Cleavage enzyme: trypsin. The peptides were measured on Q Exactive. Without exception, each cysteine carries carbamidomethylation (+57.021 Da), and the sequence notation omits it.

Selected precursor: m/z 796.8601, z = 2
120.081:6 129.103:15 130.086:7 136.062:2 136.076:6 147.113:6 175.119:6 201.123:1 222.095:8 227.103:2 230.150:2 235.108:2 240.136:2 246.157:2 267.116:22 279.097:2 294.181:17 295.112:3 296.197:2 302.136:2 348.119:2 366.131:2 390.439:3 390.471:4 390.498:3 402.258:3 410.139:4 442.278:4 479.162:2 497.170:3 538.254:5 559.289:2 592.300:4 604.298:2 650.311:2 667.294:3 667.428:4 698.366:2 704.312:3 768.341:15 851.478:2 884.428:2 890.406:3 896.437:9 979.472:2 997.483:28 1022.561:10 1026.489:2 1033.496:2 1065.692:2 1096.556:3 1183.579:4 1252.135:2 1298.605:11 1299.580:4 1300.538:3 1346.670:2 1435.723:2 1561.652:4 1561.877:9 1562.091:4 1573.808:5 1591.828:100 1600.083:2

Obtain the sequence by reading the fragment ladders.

Precursor neutral mass is 1591.706 Da (m/z 796.8601, charge state 2+).

Take water plus a proton (19.018) as the start and read the y series from the C-terminus:
y1 147.113: +128.095 = K
y2 294.181: +147.068 = F
y4 538.254: +244.073 = a gap that may be D + E, or M(+15.99) + P (this step gives no order)
y5 667.294: +129.040 = E
y6 768.341: +101.047 = T
y7 896.437: +128.096 = K
y8 997.483: +101.046 = T
y9 1096.556: +99.073 = V
y10 1183.579: +87.023 = S
y11 1298.605: +115.026 = D
Interval from the last y ion to the full peptide (MH+): 294.11 = a gap that may be F + M(+15.99), or M + Y (this step gives no order)

Series: b; read from: N-terminus; start: a proton (1.007):
b2 295.112: +294.105 = a gap that may be F + M(+15.99), or M + Y (this step gives no order)
b3 410.139: +115.027 = D
b4 497.170: +87.031 = S

So far the sequence reads [294.105 Da]DSVTKTE[244.073 Da]FK, with masses in place of the unread parts.

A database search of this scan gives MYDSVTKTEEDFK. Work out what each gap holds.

294.105 Da is MY, whose residues add up to 294.104.
244.073 Da is ED, whose residues add up to 244.070.
The peptide's calculated mass is 1591.708 Da.

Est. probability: 0.99
Interpreted peaks: 997.483 y8+; 267.116 a2+; 294.181 y2+; 768.341 y6+; 129.103 y1-H2O+; 1298.605 y11+; 896.437 y7+; 130.086 y1-NH3+; 147.113 y1+; 136.076 Y immonium; 120.081 F immonium; 538.254 y4+; 410.139 b3+; 1183.579 y10+; 592.300 y10++; 1096.556 y9+; 667.294 y5+; 497.170 b4+; 295.112 b2+; 979.472 y8-H2O+; 302.136 internal-DSV; 348.119 internal-YDS-H2O; 479.162 b4-H2O+; 366.131 internal-YDS